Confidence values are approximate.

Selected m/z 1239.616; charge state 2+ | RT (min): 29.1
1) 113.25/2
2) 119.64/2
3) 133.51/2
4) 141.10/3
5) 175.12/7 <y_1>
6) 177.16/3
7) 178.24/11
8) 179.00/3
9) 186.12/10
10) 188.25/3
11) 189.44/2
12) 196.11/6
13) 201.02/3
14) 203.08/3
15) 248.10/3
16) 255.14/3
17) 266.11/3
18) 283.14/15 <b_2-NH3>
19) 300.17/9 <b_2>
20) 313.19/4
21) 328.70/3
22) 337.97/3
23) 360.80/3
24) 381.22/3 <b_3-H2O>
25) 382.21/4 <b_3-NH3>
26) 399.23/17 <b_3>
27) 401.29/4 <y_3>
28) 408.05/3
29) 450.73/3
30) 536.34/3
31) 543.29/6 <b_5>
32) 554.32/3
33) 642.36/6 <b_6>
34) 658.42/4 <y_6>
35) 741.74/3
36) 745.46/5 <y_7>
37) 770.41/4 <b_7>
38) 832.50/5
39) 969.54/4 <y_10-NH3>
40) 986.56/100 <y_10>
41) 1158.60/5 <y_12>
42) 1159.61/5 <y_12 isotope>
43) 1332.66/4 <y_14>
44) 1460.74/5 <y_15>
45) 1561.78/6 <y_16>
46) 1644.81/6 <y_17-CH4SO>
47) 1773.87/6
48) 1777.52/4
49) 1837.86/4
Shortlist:
1. NK[Carbamidomethyl]VSGVQM[Oxidation]TQSSGDPGSSSGILIR (toss-up, 45%)
2. [Carbamidomethyl]-NKVSGVQM[Oxidation]TQSSGDPGSSSGILIR (long shot, 25%)

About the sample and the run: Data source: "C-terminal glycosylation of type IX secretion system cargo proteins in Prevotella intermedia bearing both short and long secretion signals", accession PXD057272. Derived from Prevotella intermedia ATCC 25611 = DSM 20706. Sample conditions: strain: ATCC 25611; medium: brain-heart infusion and tryptic soy broth with hemin, vitamin K and cysteine; time: 24 h growth. Digest: trypsin. Mass spectrometer: Orbitrap Fusion Lumos.